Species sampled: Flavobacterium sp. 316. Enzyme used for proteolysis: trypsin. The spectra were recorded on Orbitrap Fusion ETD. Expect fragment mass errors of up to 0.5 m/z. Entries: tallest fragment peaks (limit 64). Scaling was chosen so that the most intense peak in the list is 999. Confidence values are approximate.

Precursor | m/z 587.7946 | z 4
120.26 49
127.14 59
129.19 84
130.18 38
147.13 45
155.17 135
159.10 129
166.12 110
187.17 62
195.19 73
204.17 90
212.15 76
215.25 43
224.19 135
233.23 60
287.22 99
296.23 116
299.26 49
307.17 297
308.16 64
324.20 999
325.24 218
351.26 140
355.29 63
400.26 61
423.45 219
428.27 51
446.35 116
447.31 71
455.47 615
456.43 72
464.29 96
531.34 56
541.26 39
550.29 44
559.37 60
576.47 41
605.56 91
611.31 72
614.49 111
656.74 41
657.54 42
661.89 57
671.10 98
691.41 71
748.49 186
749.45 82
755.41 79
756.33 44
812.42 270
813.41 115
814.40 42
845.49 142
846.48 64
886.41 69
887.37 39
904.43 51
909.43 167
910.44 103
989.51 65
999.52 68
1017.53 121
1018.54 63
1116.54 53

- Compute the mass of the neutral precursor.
  Applying (m/z − 1.00728) × 4 yields 2347.149 Da.

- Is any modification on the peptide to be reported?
  Yes: oxidation on M19.

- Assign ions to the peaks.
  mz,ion
120.26,imm F
129.19,y1-H2O
147.13,y1
159.10,imm W
187.17,y2-NH3
204.17,y2
296.23,a2
307.17,b2-NH3
324.20,b2
351.26,y3
446.35,y4-H2O or y9-H2O 2+
455.47,y9 2+
464.29,y4
550.29,b4
605.56,b10-H2O 2+
611.31,y5
614.49,b10 2+
661.89,b11-H2O 2+
671.10,b11 2+
755.41,y7
756.33,y7 13C
812.42,y8
813.41,y8 13C
909.43,y9
910.44,y9 13C
999.52,b18 2+

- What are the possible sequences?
  1) WHPEKPYGMTLVPGGSFIM[Oxidation]GK	almost certain, 99%

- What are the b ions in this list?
  b2, b4, b10, b11 and b18.

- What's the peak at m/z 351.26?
  The ion observed at m/z 351.26 is y3. It represents the last 3 residues (MGK), charge 1+.